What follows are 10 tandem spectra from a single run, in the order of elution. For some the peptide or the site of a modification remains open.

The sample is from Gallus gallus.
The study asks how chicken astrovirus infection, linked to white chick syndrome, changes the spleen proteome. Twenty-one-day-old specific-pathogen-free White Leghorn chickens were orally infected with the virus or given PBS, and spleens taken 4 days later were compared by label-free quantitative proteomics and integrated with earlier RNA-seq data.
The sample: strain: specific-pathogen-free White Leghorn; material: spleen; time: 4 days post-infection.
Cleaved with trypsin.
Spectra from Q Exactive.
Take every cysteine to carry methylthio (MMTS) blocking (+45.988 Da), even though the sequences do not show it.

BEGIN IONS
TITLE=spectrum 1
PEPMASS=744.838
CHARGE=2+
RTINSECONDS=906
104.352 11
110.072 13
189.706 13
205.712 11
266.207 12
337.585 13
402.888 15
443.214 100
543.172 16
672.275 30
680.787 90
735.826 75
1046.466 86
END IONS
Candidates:
* RFDFDYTTMHR	45%
Fragment ions: 110.072 [imm H] | 443.214 [y3] | 735.826 [p-H2O²⁺] | 1046.466 [b8]

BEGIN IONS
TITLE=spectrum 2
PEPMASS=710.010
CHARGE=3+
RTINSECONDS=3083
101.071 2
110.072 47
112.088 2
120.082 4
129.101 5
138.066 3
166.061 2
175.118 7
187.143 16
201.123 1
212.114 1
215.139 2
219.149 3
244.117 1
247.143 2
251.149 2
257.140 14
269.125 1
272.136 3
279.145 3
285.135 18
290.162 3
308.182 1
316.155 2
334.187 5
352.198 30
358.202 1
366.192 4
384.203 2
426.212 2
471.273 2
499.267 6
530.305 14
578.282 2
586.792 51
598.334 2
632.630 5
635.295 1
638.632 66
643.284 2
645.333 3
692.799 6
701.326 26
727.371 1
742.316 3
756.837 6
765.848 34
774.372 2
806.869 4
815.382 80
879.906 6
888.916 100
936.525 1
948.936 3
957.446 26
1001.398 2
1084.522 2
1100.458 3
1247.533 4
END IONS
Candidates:
* TIHFVEGGDAGNREDQINR	99%
Matched intensity: 91% | Bonds covered: 10 of 18
Fragment ions: 101.071 [imm Q] | 110.072 [imm H] | 112.088 [imm R-NH3] | 120.082 [imm F] | 175.118 [y1] | 187.143 [a2] | 215.139 [b2] | 219.149 [int FV-CO] | 247.143 [int FV] | 251.149 [int IH] | 257.140 [y4-NH3²⁺] | 272.136 [y2-NH3] | 285.135 [int HF] | 334.187 [b3-H2O] | 352.198 [b3] | 384.203 [int HFV] | 471.273 [a4] | 499.267 [b4] | 530.305 [y4] | 578.282 [y10-NH3²⁺] | 586.792 [y10²⁺] | 598.334 [b5] | 635.295 [y11-H2O²⁺] | 638.632 [y17³⁺] | 645.333 [y5] | 701.326 [y13²⁺] | 727.371 [b6] | 756.837 [y14-H2O²⁺] | 765.848 [y14²⁺] | 774.372 [y6] | 806.869 [y15-NH3²⁺] | 815.382 [y15²⁺] | 879.906 [y16-H2O²⁺] | 888.916 [y16²⁺] | 948.936 [y17-NH3²⁺] | 957.446 [y17²⁺]

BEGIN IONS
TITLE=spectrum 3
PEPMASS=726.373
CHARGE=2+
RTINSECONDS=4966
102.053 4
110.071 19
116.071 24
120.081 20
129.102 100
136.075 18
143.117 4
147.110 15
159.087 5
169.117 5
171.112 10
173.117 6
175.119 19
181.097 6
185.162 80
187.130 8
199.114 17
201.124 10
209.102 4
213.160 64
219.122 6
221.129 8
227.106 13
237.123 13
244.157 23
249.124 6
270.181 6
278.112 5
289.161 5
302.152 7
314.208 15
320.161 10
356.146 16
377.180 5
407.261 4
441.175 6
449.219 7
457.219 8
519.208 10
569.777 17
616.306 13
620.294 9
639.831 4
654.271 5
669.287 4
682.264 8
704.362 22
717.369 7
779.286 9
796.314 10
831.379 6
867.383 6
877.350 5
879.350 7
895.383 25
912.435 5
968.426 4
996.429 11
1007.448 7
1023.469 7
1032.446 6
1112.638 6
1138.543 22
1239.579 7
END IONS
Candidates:
* IVTPEEYYNVKP	35%
Fragment ions: 116.071 [y1] | 136.075 [imm Y] | 185.162 [a2] | 213.160 [b2] | 314.208 [b3] | 356.146 [int PEE] | 377.180 [int YNV] | 441.175 [int YYN] | 519.208 [int PEEY] | 569.777 [y9²⁺] | 620.294 [y10²⁺] | 717.369 [p-H2O²⁺] | 796.314 [int PEEYYN] | 912.435 [y7] | 1023.469 [y8-H2O] | 1138.543 [y9] | 1239.579 [y10]

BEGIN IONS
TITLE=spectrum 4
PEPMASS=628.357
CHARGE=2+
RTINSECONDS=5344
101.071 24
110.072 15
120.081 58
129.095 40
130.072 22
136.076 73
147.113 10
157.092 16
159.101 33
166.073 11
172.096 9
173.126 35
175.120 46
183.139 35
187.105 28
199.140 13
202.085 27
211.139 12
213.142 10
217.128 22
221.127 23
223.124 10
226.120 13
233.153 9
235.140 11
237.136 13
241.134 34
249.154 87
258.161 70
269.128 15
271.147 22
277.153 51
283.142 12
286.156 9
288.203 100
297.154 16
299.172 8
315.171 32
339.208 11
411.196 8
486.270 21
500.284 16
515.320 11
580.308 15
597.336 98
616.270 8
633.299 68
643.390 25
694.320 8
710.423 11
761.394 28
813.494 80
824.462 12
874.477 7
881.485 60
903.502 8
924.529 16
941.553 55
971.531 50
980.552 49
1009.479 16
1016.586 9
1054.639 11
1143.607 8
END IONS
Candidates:
* NSLQGIQQLVR	99%
Matched intensity: 19% | Bonds covered: 5 of 10
Fragment ions: 101.071 [imm Q] | 175.120 [y1] | 202.085 [b2] | 297.154 [b3-H2O] | 315.171 [b3] | 643.390 [y5] | 813.494 [y7] | 924.529 [y8-NH3] | 941.553 [y8] | 1054.639 [y9]
Probable second peptide in the scan: IYVGNLPPDIR/2 at m/z 628.85, with 277.153 [b2] | 288.203 [y2] | 500.284 [y4] | 597.336 [y5] | 710.423 [y6] | 824.462 [y7] | 881.485 [y8] | 980.552 [y9]

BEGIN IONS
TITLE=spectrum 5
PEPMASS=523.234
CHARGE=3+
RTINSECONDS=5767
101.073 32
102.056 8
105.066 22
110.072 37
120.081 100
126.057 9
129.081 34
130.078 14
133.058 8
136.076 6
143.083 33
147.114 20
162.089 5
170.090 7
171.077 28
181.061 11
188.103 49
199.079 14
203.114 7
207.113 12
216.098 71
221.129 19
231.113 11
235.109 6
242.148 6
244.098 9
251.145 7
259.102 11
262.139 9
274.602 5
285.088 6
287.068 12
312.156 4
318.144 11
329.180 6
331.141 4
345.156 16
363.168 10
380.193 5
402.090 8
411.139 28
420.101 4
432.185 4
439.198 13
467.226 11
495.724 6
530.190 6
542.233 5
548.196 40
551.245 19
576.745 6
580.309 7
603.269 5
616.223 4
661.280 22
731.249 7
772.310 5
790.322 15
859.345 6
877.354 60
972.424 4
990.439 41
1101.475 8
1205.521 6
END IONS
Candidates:
* NTFSQLSELHCDK	99%
Matched intensity: 62% | Bonds covered: 10 of 12
Fragment ions: 102.056 [imm E] | 110.072 [imm H] | 120.081 [imm F] | 147.114 [y1] | 188.103 [a2] | 207.113 [int FS-CO] | 216.098 [b2] | 235.109 [int FS] | 242.148 [int QL] | 262.139 [y2] | 274.602 [y4²⁺] | 329.180 [int SQL] | 331.141 [y5²⁺] | 345.156 [b3-H2O] | 363.168 [b3] | 380.193 [int ELH] | 402.090 [int HCD] | 411.139 [y3] | 432.185 [b4-H2O] | 467.226 [int SELH] | 495.724 [y8²⁺] | 530.190 [y4-H2O] | 548.196 [y4] | 603.269 [y10²⁺] | 661.280 [y5] | 772.310 [y6-H2O] | 790.322 [y6] | 859.345 [y7-H2O] | 877.354 [y7] | 972.424 [y8-H2O] | 990.439 [y8] | 1101.475 [y9-NH3] | 1205.521 [y10]

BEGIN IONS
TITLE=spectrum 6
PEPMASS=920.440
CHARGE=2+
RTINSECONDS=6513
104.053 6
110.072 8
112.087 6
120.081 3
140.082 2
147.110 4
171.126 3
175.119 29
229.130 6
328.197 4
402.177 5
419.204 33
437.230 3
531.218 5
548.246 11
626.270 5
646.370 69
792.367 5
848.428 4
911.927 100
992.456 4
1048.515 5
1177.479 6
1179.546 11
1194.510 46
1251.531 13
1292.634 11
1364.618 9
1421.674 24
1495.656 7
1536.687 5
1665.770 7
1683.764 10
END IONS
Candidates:
* RFDEIMEASDGIMVAR	99%
Matched intensity: 96% | Bonds covered: 12 of 15
Fragment ions: 104.053 [imm M] | 112.087 [imm R-NH3] | 120.081 [imm F] | 175.119 [y1] | 229.130 [y2-NH3] | 328.197 [y3-NH3] | 402.177 [b3-NH3] | 419.204 [b3] | 531.218 [b4-NH3] | 548.246 [b4] | 626.270 [b11²⁺] | 646.370 [y6] | 792.367 [b6] | 848.428 [y8] | 911.927 [p-NH3²⁺] | 992.456 [b8] | 1048.515 [y10] | 1177.479 [b10-NH3] | 1179.546 [y11] | 1194.510 [b10] | 1251.531 [b11] | 1292.634 [y12] | 1364.618 [b12] | 1421.674 [y13] | 1495.656 [b13] | 1536.687 [y14] | 1665.770 [b15] | 1683.764 [y15]

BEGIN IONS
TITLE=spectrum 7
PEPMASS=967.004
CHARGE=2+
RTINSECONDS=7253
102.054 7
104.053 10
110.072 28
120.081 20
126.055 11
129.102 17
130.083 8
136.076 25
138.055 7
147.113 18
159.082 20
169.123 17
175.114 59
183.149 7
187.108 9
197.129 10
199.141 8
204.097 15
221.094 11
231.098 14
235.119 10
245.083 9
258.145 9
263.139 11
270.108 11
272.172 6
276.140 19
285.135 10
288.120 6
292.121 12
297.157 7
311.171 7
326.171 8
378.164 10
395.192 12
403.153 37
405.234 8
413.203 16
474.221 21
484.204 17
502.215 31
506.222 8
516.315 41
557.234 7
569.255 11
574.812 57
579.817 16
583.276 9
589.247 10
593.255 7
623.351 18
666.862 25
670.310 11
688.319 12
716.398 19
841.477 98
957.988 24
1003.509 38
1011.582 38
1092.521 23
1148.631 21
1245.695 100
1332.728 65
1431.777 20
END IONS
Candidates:
* GTEDVVSPHGIPLDLLDR	99%
Matched intensity: 57% | Bonds covered: 9 of 17
Fragment ions: 102.054 [imm E] | 110.072 [imm H] | 187.108 [int VS] | 231.098 [int TE] | 235.119 [int PH] | 270.108 [b3-H2O] | 288.120 [b3] | 326.171 [int PLD] | 403.153 [b4] | 474.221 [a5] | 484.204 [b5-H2O] | 502.215 [b5] | 516.315 [y4] | 583.276 [b6-H2O] | 623.351 [y11²⁺] | 666.862 [y12²⁺] | 670.310 [b7-H2O] | 688.319 [b7] | 716.398 [y13²⁺] | 841.477 [y7] | 957.988 [p-H2O²⁺] | 1011.582 [y9] | 1092.521 [b11] | 1148.631 [y10] | 1245.695 [y11] | 1332.728 [y12] | 1431.777 [y13]

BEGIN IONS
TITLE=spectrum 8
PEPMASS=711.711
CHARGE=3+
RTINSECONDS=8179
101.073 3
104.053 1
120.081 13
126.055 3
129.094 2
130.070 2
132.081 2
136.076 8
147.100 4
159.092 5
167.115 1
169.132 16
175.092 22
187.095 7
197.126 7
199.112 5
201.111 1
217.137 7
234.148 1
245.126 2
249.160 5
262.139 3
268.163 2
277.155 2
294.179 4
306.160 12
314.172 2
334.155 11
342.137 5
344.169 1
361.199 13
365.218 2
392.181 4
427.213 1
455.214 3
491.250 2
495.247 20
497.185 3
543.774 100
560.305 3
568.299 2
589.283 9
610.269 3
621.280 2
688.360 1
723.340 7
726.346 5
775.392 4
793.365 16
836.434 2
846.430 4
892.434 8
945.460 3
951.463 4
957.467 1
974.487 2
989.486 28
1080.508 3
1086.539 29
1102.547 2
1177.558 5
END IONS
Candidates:
* YLDVVLNTLQQASQAQVDK	90%
Matched intensity: 9% | Bonds covered: 10 of 18
Fragment ions: 136.076 [imm Y] | 249.160 [a2] | 262.139 [y2] | 277.155 [b2] | 392.181 [b3] | 491.250 [b4] | 560.305 [y5] | 688.360 [y6] | 775.392 [y7] | 846.430 [y8] | 957.467 [y9-NH3] | 974.487 [y9] | 1102.547 [y10]
Probable second peptide in the scan: FWPPVATMEWR/2 at m/z 710.35, with 334.155 [b2] | 361.199 [y2] | 621.280 [y4] | 793.365 [y6] | 892.434 [y7] | 989.486 [y8] | 1086.539 [y9]

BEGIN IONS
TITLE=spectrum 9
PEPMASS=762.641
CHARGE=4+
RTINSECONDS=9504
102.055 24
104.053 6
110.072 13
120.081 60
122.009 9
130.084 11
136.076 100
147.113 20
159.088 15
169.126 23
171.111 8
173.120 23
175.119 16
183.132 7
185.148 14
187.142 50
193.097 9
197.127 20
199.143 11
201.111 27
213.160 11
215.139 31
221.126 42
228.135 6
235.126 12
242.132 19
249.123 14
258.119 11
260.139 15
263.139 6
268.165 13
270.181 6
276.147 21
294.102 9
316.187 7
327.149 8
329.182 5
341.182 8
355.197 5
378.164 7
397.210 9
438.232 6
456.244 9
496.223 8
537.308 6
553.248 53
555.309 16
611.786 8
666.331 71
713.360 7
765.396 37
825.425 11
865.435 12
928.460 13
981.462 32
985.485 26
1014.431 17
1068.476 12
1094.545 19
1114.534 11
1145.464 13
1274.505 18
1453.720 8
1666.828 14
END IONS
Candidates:
* TLTGTVIDSGDGVTHVIPVAEGYVIGSCIK	90%
Matched intensity: 49% | Bonds covered: 10 of 29
Fragment ions: 102.055 [imm E] | 110.072 [imm H] | 130.084 [y1-NH3] | 136.076 [imm Y] | 147.113 [y1] | 187.142 [a2] | 197.127 [b2-H2O] | 213.160 [int VI] | 215.139 [b2] | 263.139 [int YV] | 268.165 [int PVA] | 270.181 [int VIG] | 316.187 [b3] | 355.197 [b4-H2O] | 397.210 [int PVAE] | 456.244 [b5-H2O] | 496.223 [y4] | 553.248 [y5] | 555.309 [b6-H2O] | 666.331 [y6] | 765.396 [y7] | 928.460 [y8] | 985.485 [y9] | 1114.534 [y10]

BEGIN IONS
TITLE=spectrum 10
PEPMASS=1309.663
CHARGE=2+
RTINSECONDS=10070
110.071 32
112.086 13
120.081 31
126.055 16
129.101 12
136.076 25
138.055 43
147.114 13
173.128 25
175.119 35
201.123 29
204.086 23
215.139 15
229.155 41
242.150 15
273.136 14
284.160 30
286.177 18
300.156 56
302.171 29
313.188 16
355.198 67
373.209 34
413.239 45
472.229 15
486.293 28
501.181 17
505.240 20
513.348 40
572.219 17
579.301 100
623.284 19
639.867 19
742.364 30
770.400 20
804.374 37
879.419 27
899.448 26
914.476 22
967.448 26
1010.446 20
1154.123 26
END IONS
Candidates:
* SLTALQLDYVDLYLMHYPMGFK	90%
Matched intensity: 48% | Bonds covered: 8 of 21
Fragment ions: 110.071 [imm H] | 120.081 [imm F] | 129.101 [y1-H2O] | 136.076 [imm Y] | 147.114 [y1] | 173.128 [a2] | 201.123 [b2] | 215.139 [int LT] | 242.150 [int LQ] | 284.160 [b3-H2O] | 286.177 [int LTA] | 302.171 [b3] | 313.188 [int ALQ] | 355.198 [b4-H2O] | 373.209 [b4] | 486.293 [b5] | 579.301 [y5] | 742.364 [y6] | 879.419 [y7]